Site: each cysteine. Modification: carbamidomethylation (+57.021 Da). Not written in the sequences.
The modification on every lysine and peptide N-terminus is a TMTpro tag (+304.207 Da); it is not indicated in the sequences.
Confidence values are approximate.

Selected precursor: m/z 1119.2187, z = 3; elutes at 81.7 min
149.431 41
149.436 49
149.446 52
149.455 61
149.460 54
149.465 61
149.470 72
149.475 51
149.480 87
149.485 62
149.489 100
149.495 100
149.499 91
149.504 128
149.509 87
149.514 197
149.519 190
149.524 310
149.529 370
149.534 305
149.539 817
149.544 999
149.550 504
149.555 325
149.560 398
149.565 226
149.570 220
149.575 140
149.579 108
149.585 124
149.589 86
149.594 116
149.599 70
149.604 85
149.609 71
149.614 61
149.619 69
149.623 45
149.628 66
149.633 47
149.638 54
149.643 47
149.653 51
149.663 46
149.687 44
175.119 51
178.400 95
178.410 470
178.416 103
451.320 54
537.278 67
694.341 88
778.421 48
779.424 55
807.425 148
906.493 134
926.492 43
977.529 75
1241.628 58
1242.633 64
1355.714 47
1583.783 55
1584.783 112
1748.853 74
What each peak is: 807.425 = b4 | 906.493 = b5 | 694.341 = b3 | 977.529 = b6 | 537.278 = y4 | 1242.633 = y11 M+1 | 1241.628 = y11 | 1583.783 = y15 | 175.119 = y1 | 778.421 = y7
Call: EEMIVATSQTSQYGGDLTNTFGAIQYAR, 0.90
Modifications: only the fixed ones | Elemental formula: C139[13C]7H228N36[15N]2O50S | Theoretical neutral mass: 3354.6363 Da | Precursor mass error: -0.6 ppm | Explained intensity: 9% | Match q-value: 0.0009 | Protein match: Integrin alpha-2 (ITGA2, P17301)

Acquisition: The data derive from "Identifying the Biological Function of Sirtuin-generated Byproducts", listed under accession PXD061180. The origin of the sample is Homo sapiens. Digestion of the proteins employed trypsin. Fragmentation: HCD; instrument: Orbitrap Fusion Lumos.